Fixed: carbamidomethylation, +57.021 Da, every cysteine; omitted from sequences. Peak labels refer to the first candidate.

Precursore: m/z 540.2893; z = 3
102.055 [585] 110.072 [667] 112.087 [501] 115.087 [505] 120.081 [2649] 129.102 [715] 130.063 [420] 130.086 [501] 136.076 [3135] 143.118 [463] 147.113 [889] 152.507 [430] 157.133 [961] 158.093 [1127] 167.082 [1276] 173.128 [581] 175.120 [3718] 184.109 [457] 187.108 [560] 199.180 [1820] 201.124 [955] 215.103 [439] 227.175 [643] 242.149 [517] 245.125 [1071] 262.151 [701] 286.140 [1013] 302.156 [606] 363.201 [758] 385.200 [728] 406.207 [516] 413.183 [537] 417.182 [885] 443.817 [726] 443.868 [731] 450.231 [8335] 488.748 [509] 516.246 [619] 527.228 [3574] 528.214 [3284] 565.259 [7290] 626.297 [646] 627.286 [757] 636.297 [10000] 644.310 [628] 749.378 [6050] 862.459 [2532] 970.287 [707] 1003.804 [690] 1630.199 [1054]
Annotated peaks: 175.120 [y1 +R] | 262.151 [y2 +S] | 363.201 [y3 +T] | 450.231 [y4 +S] | 565.259 [y5 +D] | 636.297 [y6 +A] | 749.378 [y7 +L] | 862.459 [y8 +L] | 644.310 [b6] | 158.093 [y1-NH3] | 245.125 [y2-NH3] | 413.183 [b4-NH3] | 527.228 [b5-H2O] | 528.214 [b5-NH3] | 626.297 [b6-H2O] | 627.286 [b6-NH3] | 187.108 [int(DV-CO)] | 199.180 [int(LL-CO)] | 215.103 [int(DV)] | 227.175 [int(LL)] | 286.140 [int(GLD)] | 302.156 [int(MGL)] | 417.182 [int(MGLD)] | 112.087 [imm R-NH3]
Plausible peptides:
- QMGLDVLLLADSTSR [near certain]
Chemical formula: C68H119N19O24S; Explained intensity: 72%; Backbone bonds with an ion: 9 of 14; Order not shown by the fragments: Q1-V6

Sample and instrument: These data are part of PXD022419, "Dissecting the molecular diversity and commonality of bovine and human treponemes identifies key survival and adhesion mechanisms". Experimental condition: material: cell pellet. The protease here was trypsin. Instrument | Q Exactive.